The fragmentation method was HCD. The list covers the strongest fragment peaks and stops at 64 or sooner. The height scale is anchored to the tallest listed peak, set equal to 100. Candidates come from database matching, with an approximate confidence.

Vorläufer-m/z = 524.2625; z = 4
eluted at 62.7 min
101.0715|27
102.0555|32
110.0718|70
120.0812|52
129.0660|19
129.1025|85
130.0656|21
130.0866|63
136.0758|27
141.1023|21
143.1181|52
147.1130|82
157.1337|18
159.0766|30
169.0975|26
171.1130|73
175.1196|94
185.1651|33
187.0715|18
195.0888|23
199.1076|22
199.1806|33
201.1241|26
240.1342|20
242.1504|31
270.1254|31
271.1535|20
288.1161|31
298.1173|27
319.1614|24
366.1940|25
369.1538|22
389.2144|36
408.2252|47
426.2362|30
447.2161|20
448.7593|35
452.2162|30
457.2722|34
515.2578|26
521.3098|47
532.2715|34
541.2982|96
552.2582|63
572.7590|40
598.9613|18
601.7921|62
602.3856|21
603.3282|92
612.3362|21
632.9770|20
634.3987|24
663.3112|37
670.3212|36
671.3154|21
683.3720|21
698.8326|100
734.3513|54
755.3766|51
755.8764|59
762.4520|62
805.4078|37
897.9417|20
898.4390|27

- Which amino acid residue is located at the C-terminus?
  It is arginine (R).

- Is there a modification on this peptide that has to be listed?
  No modification to report.

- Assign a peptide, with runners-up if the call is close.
  1. PTTGEVIGHVAEGDRADVDR	0.99

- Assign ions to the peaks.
    698.8326 y13²⁺
  175.1196 y1
  171.1130 a2
  110.0718 imm H
  552.2582 y10²⁺
  601.7921 y11²⁺
  755.8764 y14²⁺ isotope
  755.3766 y14²⁺
  389.2144 y3
  670.3212 y12²⁺
  102.0555 imm E
  452.2162 y8²⁺
  898.4390 y17²⁺ isotope
  366.1940 y6²⁺
  199.1076 b2
  897.9417 y17²⁺
  447.2161 y12³⁺
  598.9613 y17³⁺

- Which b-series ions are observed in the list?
  b2.

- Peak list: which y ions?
  y1, y3, y6, y8, y10, y11, y12, y13, y14 and y17.

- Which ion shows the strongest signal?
  The peak at m/z 698.8326 is the ion y13²⁺, which here means the last 13 residues (GHVAEGDRADVDR), charge 2+.